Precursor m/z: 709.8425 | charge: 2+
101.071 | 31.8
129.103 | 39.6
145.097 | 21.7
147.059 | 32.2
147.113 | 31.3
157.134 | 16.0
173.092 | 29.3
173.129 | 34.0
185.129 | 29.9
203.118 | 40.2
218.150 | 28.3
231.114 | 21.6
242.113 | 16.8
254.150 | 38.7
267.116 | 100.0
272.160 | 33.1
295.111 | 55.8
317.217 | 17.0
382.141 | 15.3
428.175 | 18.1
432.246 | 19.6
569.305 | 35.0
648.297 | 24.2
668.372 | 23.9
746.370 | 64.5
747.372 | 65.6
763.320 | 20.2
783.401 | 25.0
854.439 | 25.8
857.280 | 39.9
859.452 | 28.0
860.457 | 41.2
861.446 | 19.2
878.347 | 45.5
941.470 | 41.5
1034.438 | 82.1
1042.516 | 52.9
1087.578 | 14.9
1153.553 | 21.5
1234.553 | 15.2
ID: LASIGVDN(deam)TEENR (confidence 95%)
Theoretical neutral mass: 1417.6685 Da; Mass error: +1.4 ppm; Cleavages seen: 6 of 12; Protein match: Fructose-bisphosphate aldolase (FBA1, D7FNZ9); Measured neutral mass: 1417.670 Da; Order taken from the database: L1-A2, G5-V6, T9-R13
Peak identities: 648.297 is y5 | 763.320 is y6 | 878.347 is y7 | 1034.438 is y9 | 1234.553 is y11 | 185.129 is b2 | 272.160 is b3 | 254.150 is b3-18 | 157.134 is a2

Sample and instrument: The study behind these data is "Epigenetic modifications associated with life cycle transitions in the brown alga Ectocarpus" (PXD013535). The origin of the sample is Ectocarpus siliculosus. Experimental condition: strain: Ec32; material: histones from isolated nuclei; extract: acid-extracted histones, SDS-PAGE gel band, protease digest. The proteins had been digested by trypsin. Mass spectrometer Q Exactive HF-X, fragmentation HCD.